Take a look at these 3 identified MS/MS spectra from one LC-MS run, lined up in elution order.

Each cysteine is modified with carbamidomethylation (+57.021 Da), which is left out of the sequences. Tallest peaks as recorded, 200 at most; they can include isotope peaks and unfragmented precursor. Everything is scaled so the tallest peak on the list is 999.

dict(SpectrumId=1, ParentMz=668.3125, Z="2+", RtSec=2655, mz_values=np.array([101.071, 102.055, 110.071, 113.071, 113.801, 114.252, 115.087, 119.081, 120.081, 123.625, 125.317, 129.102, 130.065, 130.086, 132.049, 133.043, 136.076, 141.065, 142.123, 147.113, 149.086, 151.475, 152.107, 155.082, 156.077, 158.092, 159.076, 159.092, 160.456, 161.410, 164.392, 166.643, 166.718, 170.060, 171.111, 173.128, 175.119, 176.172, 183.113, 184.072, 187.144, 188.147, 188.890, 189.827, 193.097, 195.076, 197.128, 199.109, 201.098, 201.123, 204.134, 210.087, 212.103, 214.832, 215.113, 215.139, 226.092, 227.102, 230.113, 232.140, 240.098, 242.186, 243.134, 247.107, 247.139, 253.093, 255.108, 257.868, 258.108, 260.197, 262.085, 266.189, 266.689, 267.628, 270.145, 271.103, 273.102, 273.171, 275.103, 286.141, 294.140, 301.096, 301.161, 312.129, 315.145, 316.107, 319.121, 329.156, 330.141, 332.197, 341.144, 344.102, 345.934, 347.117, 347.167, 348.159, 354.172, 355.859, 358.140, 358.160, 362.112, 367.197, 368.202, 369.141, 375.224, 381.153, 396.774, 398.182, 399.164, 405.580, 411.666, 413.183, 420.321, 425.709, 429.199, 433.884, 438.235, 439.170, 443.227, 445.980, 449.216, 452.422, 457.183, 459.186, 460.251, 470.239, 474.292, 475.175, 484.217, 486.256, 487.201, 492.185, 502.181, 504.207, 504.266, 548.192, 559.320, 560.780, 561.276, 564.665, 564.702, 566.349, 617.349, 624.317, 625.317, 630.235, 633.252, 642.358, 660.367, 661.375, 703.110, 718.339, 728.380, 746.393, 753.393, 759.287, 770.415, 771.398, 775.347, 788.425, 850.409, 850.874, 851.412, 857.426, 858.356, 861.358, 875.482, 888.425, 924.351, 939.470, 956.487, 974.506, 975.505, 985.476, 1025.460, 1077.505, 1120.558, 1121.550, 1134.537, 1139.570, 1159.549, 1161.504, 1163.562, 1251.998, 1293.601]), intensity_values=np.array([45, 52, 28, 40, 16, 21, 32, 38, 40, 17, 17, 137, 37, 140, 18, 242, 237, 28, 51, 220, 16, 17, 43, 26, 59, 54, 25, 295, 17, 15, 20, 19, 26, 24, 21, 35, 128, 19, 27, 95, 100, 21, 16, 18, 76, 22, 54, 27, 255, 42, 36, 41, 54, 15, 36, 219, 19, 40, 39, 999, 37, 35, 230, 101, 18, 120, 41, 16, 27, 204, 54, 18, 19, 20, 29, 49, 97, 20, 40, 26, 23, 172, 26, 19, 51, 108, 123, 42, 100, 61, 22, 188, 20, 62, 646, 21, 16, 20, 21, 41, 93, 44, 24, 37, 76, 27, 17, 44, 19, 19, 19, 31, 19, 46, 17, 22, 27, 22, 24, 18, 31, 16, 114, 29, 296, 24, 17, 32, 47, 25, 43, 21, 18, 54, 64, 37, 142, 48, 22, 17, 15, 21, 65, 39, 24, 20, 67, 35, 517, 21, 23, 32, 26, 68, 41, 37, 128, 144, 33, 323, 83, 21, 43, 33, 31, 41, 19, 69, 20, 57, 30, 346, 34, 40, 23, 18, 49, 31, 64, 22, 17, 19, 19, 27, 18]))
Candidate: [Carbamyl]-GTCWQTVIDGR (0.99)
Modifications: carbamylation on the N-terminus; Calculated mass: 1334.6037 Da; Mass error: +5.0 ppm; Organism: Homo sapiens; Residues whose order the peaks leave open: G1-T2
Explained peaks: 232.140 y2; 347.167 y3; 660.367 y6; 974.506 y8; 788.425 y7; 460.251 y4; 159.092 immonium W; 133.043 immonium C(cam); 344.102 b3-H2O; 771.398 y7-NH3; 559.320 y5; 770.415 y7-H2O; 175.119 y1; 319.121 int. CW-CO; 330.141 y3-NH3; 184.072 b2-H2O; 362.112 b3; 1134.537 y9; 347.117 int. CW; 158.092 y1-NH3; 262.085 int. TC; 212.103 int. QT-H2O; 315.145 int. WQ; 101.071 immonium Q; 329.156 y3-H2O; 201.123 int. TV; 230.113 int. QT; 759.287 b6-H2O; 548.192 b4; 215.113 y2-NH3; 173.128 int. TV-CO; 642.358 y6-H2O; 975.505 y8 M+1; 475.175 int. CWQ; 858.356 b7-H2O; 956.487 y8-H2O; 183.113 int. TV-H2O; 286.141 int. IDG; 443.227 y4-NH3; 661.375 y6 M+1; 1161.504 b10

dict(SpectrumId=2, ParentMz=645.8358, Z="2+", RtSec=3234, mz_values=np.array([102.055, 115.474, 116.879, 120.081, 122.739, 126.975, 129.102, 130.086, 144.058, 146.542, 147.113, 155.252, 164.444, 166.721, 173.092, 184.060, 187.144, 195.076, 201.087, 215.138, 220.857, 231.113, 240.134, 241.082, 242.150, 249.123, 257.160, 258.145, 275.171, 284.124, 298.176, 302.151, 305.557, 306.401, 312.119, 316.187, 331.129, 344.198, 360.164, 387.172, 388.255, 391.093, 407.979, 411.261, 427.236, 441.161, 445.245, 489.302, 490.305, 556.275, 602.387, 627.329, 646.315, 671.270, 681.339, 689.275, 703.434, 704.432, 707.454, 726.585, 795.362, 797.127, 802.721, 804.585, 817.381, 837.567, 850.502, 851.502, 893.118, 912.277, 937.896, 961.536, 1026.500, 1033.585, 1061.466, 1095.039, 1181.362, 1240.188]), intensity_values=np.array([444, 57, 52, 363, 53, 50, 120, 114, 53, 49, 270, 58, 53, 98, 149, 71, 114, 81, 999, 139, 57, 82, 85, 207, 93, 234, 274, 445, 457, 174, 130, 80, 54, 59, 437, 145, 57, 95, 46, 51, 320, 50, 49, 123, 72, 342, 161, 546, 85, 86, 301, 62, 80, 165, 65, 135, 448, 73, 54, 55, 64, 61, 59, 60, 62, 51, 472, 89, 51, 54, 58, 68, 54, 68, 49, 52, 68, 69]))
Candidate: [Gln->pyro-Glu]-QEAEFTLTIQK (0.99)
Modifications: cyclisation to pyroglutamate on the N-terminus; Calculated mass: 1289.6503 Da; Mass error: +5.2 ppm; Organism: Homo sapiens; Residues whose order the peaks leave open: Q1-E2
Explained peaks: 201.087 int. EA; 489.302 y4; 850.502 y7; 275.171 y2; 703.434 y6; 258.145 y2-NH3; 102.055 immonium E; 312.119 b3; 120.081 immonium F; 441.161 b4; 388.255 y3; 602.387 y5; 257.160 y2-H2O; 147.113 y1; 249.123 int. FT; 241.082 b2; 284.124 a3; 671.270 b6-H2O; 173.092 int. EA-CO; 316.187 int. TLT; 215.138 int. TL; 689.275 b6; 298.176 int. TLT-H2O; 129.102 y1-H2O; 130.086 y1-NH3; 187.144 int. TL-CO; 242.150 int. IQ; 851.502 y7 M+1; 490.305 y4 M+1; 231.113 int. FT-H2O; 704.432 y6 M+1; 961.536 y8-H2O

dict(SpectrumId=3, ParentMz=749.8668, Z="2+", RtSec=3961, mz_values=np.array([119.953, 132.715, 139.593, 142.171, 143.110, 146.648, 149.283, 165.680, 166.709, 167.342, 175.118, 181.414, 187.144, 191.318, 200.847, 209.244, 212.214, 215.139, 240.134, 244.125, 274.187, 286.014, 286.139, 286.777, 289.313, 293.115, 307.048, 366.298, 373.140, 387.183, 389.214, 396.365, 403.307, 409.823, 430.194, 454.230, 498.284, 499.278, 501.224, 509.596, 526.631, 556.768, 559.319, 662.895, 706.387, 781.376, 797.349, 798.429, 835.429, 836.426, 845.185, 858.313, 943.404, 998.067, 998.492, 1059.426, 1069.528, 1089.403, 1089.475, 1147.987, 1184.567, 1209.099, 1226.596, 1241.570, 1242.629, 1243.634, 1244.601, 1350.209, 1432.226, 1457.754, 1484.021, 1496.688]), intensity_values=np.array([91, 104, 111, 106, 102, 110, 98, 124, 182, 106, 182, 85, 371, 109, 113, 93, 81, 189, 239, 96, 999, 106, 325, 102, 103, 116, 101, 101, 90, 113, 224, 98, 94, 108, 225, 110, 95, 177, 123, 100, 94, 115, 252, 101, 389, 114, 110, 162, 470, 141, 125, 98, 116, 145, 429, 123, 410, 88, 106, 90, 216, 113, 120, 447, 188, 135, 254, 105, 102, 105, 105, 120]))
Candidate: [Carbamyl]-TLGDAYEFAVDVR (0.99)
Modifications: carbamylation on the N-terminus; Calculated mass: 1497.7100 Da; Mass error: +6.1 ppm; Organism: Homo sapiens; Residues whose order the peaks leave open: T1-L2, G3-D4, A9-V10
Explained peaks: 274.187 y2; 835.429 y7; 1241.570 y11; 998.492 y8; 1069.528 y9; 706.387 y6; 286.139 int. LGD; 559.319 y5; 240.134 b2-H2O; 430.194 b4; 389.214 y3; 175.118 y1; 836.426 y7 M+1

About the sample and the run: The sample was taken from Homo sapiens. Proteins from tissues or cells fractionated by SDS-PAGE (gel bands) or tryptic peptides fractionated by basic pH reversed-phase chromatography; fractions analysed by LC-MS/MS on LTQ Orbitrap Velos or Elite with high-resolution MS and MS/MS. Experimental condition: clinical group: histologically normal; time: adult; material: heart; extract: basic reversed-phase peptide fractionation; method: basic reversed-phase fractionation, LTQ Orbitrap Velos; fraction: 02. The sample was digested using trypsin. Dissociation method: HCD.